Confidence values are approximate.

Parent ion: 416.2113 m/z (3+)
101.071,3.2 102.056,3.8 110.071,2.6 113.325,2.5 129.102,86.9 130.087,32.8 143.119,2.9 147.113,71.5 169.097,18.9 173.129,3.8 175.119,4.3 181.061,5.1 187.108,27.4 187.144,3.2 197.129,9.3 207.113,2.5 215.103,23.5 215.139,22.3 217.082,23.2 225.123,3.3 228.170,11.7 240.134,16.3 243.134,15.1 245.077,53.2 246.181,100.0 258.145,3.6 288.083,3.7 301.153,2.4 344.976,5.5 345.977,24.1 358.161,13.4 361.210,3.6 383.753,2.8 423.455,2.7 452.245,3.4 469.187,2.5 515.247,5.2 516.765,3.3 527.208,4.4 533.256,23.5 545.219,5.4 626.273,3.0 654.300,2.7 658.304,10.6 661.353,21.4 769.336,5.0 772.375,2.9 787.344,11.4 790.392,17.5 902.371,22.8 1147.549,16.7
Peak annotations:
mz,ion
147.11,y1+ +K
246.18,y2+ +V
361.21,y3+ +D
533.26,y5+ +GD
661.35,y6+ +K
790.39,y7+ +E
452.25,y8++ +L
516.77,y9++ +E
1147.55,y10+ +D
215.10,b2+ +VD
129.10,y1-H2O+
130.09,y1-NH3+
228.17,y2-H2O+
515.25,y5-H2O+
187.11,a2+
215.14,internal-EL-CO
217.08,internal-DE-CO
225.12,internal-EL-H2O
240.13,internal-EK-H2O
243.13,internal-EL
245.08,internal-DE
258.15,internal-EK
288.08,internal-GDD
301.15,internal-KGD
358.16,internal-DEL
102.06,immonium E
Call: VDELEKGDDVK
Confidence: 0.99
PTMs: none
Formula: C52H87N13O22
Explained intensity: 79%
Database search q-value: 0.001
Neutral mass: 1245.612 Da
Order not shown by the fragments: G7-D8

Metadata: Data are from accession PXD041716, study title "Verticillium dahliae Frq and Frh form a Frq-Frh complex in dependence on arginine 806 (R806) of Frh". Sample origin: Verticillium dahliae JR2. Sample conditions: strain: JR2; material: mycelium; medium: simulated xylem medium; time: 2 days; extract: GFP pull-down eluate. Peptides were produced with trypsin as the protease. Tandem mass spectra were obtained on Q Exactive HF. The peak lists were processed by MaxQuant, which moves fragments of known charge to their 1+ m/z.